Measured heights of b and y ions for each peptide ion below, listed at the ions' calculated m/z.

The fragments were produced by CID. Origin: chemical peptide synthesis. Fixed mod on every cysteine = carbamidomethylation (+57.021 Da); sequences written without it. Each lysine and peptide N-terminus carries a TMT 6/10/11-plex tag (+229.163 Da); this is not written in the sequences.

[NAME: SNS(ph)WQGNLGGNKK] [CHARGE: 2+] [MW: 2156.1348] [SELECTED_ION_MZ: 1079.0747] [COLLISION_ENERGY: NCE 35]
317.202 -- 30 = b1+
376.276 -- 370 = y1+
431.245 -- 170 = b2+
537.855 -- 30 = y6++
598.244 -- 40 = b3+
623.388 -- 20 = y8++
687.417 -- 140 = y9++
733.534 -- 270 = y2+
780.457 -- 190 = y10++
784.323 -- 30 = b4+
847.577 -- 170 = y3+
863.956 -- 110 = y11++
891.440 -- 470 = b12++
904.598 -- 400 = y4+
912.381 -- 380 = b5+
920.977 -- 120 = y12++
961.620 -- 1000 = y5+
969.403 -- 200 = b6+
1083.446 -- 20 = b7+
1188.746 -- 230 = y7+
1196.530 -- 240 = b8+
1245.768 -- 810 = y8+
1253.551 -- 160 = b9+
1310.573 -- 70 = b10+
1373.827 -- 240 = y9+
1424.616 -- 150 = b11+
1559.906 -- 780 = y10+
1726.904 -- 20 = y11+
1781.874 -- 200 = b12+
1840.947 -- 20 = y12+

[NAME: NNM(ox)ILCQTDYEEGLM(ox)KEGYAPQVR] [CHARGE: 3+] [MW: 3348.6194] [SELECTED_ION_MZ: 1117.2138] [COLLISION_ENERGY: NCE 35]
458.256 -- 42 = b2+
499.299 -- 250 = y4+
570.336 -- 83 = y5+
638.864 -- 42 = y9++
718.376 -- 83 = b4+
733.399 -- 42 = y6+
768.924 -- 42 = y11++
790.421 -- 417 = y7+
797.435 -- 125 = y12++
831.460 -- 167 = b5+
861.956 -- 167 = y13++
919.463 -- 83 = y8+
926.477 -- 42 = y14++
991.490 -- 42 = b6+
1008.009 -- 1000 = y15++
1065.522 -- 167 = y16++
1180.076 -- 42 = y18++
1220.596 -- 42 = b8+
1260.091 -- 42 = y19++
1276.721 -- 83 = y9+
1280.610 -- 250 = b17++
1309.121 -- 42 = b18++
1316.633 -- 167 = y20++
1335.623 -- 458 = b9+
1373.175 -- 83 = y21++
1390.653 -- 125 = b19++
1426.171 -- 333 = b20++
1503.714 -- 42 = y23++
1588.261 -- 167 = b23++
1627.729 -- 83 = b11+
1756.772 -- 125 = b12+

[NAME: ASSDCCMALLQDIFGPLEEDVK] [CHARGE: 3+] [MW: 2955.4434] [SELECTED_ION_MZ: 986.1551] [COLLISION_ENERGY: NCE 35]
301.207 -- 42 = b1+
376.276 -- 208 = y1+
475.271 -- 167 = b3+
558.311 -- 83 = y8++
590.298 -- 83 = b4+
631.845 -- 125 = y9++
719.414 -- 208 = y4+
848.456 -- 667 = y5+
866.472 -- 83 = y13++
910.360 -- 42 = b6+
923.014 -- 125 = y14++
958.533 -- 208 = y15++
1041.400 -- 42 = b7+
1058.593 -- 750 = y7+
1112.437 -- 208 = b8+
1115.615 -- 1000 = y8+
1225.521 -- 375 = b9+
1241.597 -- 42 = y19++
1262.683 -- 458 = y9+
1338.605 -- 208 = b10+
1375.767 -- 42 = y10+
1466.664 -- 125 = b11+
1490.794 -- 42 = y11+
1581.691 -- 42 = b12+
1841.843 -- 42 = b14+
1898.865 -- 42 = b15+

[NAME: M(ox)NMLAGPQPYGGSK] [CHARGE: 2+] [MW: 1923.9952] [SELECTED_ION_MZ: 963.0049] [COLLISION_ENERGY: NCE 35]
376.276 -- 340 = y1+
377.206 -- 80 = b1+
463.308 -- 110 = y2+
491.249 -- 40 = b2+
520.329 -- 120 = y3+
531.793 -- 50 = y8++
560.303 -- 50 = y9++
577.351 -- 310 = y4+
622.289 -- 140 = b3+
652.364 -- 10 = y11++
717.884 -- 120 = y12++
735.373 -- 390 = b4+
740.414 -- 50 = y5+
774.906 -- 80 = y13++
806.410 -- 560 = b5+
837.467 -- 870 = y6+
863.432 -- 260 = b6+
1062.578 -- 400 = y8+
1088.543 -- 260 = b8+
1119.600 -- 1000 = y9+
1185.596 -- 20 = b9+
1190.637 -- 660 = y10+
1303.721 -- 150 = y11+
1348.659 -- 130 = b10+
1405.681 -- 70 = b11+
1434.761 -- 70 = y12+
1462.702 -- 30 = b12+
1548.804 -- 120 = y13+
1549.734 -- 190 = b13+

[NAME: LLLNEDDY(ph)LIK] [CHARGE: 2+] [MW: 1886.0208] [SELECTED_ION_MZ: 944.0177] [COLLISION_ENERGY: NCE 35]
343.254 -- 60 = b1+
376.276 -- 100 = y1+
456.338 -- 120 = b2+
489.360 -- 30 = y2+
569.422 -- 120 = b3+
602.444 -- 20 = y3+
683.465 -- 50 = b4+
716.352 -- 10 = y9++
772.894 -- 10 = y10++
812.508 -- 60 = b5+
845.474 -- 140 = y4+
927.535 -- 1000 = b6+
960.500 -- 50 = y5+
1042.562 -- 50 = b7+
1075.527 -- 30 = y6+
1204.570 -- 10 = y7+
1285.591 -- 20 = b8+
1318.613 -- 30 = y8+
1398.676 -- 10 = b9+
1431.697 -- 20 = y9+
1511.760 -- 40 = b10+
1544.781 -- 20 = y10+

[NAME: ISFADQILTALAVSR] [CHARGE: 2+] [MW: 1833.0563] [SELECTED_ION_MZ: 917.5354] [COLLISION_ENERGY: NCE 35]
343.254 -- 143 = b1+
359.216 -- 143 = y7++
361.219 -- 36 = y3+
430.286 -- 214 = b2+
432.257 -- 71 = y4+
545.341 -- 71 = y5+
577.355 -- 322 = b3+
593.843 -- 36 = y11++
616.378 -- 107 = y6+
648.392 -- 214 = b4+
717.425 -- 143 = y7+
746.412 -- 36 = y14++
763.419 -- 1000 = b5+
830.509 -- 393 = y8+
891.477 -- 214 = b6+
943.594 -- 143 = y9+
1004.561 -- 143 = b7+
1071.652 -- 786 = y10+
1117.646 -- 107 = b8+
1186.679 -- 143 = y11+
1218.693 -- 71 = b9+
1257.716 -- 322 = y12+
1289.730 -- 71 = b10+
1402.814 -- 71 = b11+
1404.785 -- 143 = y13+
1473.851 -- 71 = b12+
1491.817 -- 250 = y14+

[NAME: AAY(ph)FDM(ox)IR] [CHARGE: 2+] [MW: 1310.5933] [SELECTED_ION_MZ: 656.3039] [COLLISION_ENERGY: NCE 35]
288.203 -- 60 = y2+
301.207 -- 80 = b1+
372.244 -- 90 = b2+
435.238 -- 420 = y3+
615.274 -- 430 = b3+
697.334 -- 10 = y5+
762.343 -- 30 = b4+
877.369 -- 1000 = b5+
940.363 -- 20 = y6+
1011.401 -- 110 = y7+
1024.405 -- 90 = b6+
1137.489 -- 100 = b7+

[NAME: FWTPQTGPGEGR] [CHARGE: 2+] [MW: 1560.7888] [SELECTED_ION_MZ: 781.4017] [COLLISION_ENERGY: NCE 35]
232.140 -- 80 = y2+
361.183 -- 20 = y3+
377.239 -- 420 = b1+
401.196 -- 20 = y8++
418.204 -- 20 = y4+
449.723 -- 20 = y9++
515.257 -- 80 = y5+
563.318 -- 430 = b2+
572.279 -- 150 = y6+
664.366 -- 670 = b3+
673.326 -- 110 = y7+
761.418 -- 40 = b4+
801.385 -- 40 = y8+
889.477 -- 220 = b5+
898.438 -- 1000 = y9+
990.525 -- 140 = b6+
999.485 -- 400 = y10+
1047.546 -- 150 = b7+
1144.599 -- 10 = b8+
1185.565 -- 570 = y11+
1201.620 -- 20 = b9+
1330.663 -- 190 = b10+
1387.684 -- 80 = b11+